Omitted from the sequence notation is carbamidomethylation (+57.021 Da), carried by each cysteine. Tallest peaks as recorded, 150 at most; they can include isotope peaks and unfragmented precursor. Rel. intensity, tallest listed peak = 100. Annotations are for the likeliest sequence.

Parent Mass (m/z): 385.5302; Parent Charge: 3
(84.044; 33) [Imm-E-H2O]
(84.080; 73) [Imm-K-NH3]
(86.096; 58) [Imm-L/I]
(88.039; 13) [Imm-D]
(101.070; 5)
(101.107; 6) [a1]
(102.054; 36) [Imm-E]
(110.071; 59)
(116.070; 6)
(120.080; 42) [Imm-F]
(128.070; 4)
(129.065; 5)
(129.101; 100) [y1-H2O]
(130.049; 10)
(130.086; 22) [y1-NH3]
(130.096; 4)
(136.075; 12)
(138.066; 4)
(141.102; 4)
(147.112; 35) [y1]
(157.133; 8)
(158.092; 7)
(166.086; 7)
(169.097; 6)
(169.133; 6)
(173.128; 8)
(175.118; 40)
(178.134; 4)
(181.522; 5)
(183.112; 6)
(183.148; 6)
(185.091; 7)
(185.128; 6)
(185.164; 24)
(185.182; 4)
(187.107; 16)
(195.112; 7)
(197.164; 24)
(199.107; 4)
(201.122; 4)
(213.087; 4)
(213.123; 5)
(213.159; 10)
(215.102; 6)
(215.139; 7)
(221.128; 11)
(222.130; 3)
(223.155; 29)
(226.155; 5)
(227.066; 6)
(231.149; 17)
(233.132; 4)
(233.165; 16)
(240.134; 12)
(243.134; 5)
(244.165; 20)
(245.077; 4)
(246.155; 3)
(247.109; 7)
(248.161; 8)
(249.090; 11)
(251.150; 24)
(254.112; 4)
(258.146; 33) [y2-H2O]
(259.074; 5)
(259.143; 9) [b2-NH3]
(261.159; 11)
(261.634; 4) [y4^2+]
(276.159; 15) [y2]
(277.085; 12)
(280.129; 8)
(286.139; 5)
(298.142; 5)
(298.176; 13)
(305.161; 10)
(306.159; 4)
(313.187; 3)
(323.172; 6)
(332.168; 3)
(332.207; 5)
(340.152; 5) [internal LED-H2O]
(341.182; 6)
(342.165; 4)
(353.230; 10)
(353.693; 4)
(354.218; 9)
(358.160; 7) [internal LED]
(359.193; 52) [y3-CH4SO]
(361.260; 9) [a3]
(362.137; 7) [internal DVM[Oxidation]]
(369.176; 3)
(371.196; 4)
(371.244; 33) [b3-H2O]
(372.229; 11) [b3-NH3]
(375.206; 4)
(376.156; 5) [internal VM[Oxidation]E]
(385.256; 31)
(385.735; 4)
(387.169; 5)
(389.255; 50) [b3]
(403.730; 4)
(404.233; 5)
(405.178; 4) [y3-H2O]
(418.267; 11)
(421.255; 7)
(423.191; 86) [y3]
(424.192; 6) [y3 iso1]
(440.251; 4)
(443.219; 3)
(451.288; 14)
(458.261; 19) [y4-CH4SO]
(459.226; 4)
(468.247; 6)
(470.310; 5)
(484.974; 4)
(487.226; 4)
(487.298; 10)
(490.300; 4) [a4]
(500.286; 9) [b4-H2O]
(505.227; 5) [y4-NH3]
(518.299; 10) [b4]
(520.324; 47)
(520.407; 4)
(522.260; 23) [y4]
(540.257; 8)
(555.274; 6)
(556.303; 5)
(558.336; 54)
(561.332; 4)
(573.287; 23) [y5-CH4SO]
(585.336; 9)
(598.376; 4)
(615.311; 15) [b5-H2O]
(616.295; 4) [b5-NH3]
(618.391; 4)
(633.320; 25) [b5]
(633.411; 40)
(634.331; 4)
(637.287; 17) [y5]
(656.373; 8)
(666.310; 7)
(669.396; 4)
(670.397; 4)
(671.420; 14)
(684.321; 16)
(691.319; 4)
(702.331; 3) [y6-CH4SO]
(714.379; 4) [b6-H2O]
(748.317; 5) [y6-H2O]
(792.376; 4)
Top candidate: KFLEDVM[Oxidation]EK
Est. probability: 99%
Modified residues: oxidation on M7; Chemical formula: C51H83N11O17S; Precursor mass error: -0.1 ppm; Share of listed intensity explained: 47%; Protein: Ribosomal protein RPL17 (RPL17, A0A125YQZ8); Position in protein: 52-60; Neutral mass: 1153.569 Da; Order not shown by the fragments: K1-L3

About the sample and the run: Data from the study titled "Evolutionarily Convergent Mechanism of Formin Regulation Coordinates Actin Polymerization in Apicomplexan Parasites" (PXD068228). This sample is of Toxoplasma gondii ME49 origin. The digestion used trypsin. MS/MS acquired on Orbitrap Eclipse.